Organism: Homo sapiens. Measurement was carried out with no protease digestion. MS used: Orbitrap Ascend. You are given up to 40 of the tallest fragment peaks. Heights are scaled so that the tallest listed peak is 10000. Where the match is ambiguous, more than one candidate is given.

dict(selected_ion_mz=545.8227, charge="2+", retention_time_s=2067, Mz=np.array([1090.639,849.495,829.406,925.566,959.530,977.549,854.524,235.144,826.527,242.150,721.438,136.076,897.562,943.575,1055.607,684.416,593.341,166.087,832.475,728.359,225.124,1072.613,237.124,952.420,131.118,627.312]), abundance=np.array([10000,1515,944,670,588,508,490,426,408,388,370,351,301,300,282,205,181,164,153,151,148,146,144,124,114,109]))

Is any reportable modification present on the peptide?
Modifications to report: none.

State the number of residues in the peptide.
9 residues in total.

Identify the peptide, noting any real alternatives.
IQQKRTVAF [99%]

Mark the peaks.
mz,ion
1090.639,prec
849.495,y7
925.566,b8
977.549,y8
854.524,b7
826.527,a7
242.150,b2
721.438,y6
897.562,a8
593.341,y5
166.087,y1
832.475,y7-NH3
225.124,b2-NH3
237.124,y2